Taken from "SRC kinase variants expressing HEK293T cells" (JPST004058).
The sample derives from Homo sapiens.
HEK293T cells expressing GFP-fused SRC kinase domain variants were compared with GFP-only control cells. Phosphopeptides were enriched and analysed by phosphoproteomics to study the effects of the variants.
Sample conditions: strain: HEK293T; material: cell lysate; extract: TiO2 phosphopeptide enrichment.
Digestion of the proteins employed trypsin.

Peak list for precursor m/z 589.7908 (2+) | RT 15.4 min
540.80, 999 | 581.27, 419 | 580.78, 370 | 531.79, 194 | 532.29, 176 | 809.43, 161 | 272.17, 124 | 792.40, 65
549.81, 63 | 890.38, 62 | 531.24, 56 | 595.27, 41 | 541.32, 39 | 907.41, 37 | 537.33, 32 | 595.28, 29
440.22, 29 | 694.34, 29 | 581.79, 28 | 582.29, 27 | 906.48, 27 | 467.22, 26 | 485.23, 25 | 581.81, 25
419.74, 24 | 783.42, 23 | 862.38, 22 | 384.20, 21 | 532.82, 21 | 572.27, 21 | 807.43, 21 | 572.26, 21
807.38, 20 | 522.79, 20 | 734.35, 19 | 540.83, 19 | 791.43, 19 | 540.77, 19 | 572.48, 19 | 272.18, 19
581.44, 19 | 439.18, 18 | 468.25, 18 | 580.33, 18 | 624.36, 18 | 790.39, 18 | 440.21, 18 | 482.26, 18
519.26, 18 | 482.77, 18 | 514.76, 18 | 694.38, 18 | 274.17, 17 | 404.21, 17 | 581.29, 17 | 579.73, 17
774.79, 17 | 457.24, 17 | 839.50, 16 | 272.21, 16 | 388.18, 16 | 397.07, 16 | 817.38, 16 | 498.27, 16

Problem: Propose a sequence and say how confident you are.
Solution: QNEIVRS[Phospho]PR (confident, 99%)

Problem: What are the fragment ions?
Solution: p-H3PO4²⁺ 540.80, p-NH3²⁺ 581.27, p-H2O²⁺ 580.78, b7-H3PO4 809.43, y2 272.17, b7-NH3 890.38, y4 595.27, b7 907.41, y5 694.34, b8-H3PO4 906.48, b4-H2O 467.22, b4 485.23, y7-H3PO4²⁺ 419.74, y6 807.43, y6-NH3 790.39, y6²⁺ 404.21